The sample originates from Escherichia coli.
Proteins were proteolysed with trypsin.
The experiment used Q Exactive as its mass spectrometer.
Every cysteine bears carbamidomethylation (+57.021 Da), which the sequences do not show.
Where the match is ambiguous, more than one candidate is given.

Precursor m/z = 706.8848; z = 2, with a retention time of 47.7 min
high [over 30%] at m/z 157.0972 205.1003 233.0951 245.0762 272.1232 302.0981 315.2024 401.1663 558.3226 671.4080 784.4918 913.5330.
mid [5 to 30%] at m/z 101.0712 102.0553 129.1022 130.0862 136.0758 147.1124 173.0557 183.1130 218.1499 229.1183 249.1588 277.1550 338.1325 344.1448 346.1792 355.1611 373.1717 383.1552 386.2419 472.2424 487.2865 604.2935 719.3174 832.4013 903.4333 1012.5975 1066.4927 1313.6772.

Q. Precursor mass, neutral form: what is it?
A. Mass (neutral) 1411.755 Da, computed as (m/z − 1.00728) × 2.

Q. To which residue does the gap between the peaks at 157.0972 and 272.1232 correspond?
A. Spacing 115.0260 -> aspartate (D), residue mass 115.0269.

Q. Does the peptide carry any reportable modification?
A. No.

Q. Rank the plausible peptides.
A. VGDEVEILATAPAK
Assignment confidence: 99%

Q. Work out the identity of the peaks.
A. y1+ 147.1124, y2+ 218.1499, y3+ 315.2024, y4+ 386.2419, y5+ 487.2865, y6+ 558.3226, y7+ 671.4080, y8+ 784.4918, y9+ 913.5330, y10+ 1012.5975, b2+ 157.0972, b3+ 272.1232, b4+ 401.1663, y1-NH3+ 130.0862, b4-H2O+ 383.1552, a2+ 129.1022, a4+ 373.1717, internal GD 173.0557, internal EV 229.1183, internal DE 245.0762, internal GDE 302.0981, internal DEV 344.1448, Imm-E 102.0553

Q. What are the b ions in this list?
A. b2, b3 and b4.

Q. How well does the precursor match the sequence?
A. Calculated m/z 706.8852 implies an error of -0.6 ppm.

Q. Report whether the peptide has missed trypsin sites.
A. No site was missed.

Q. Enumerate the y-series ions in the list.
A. y1, y2, y3, y4, y5, y6, y7, y8, y9 and y10.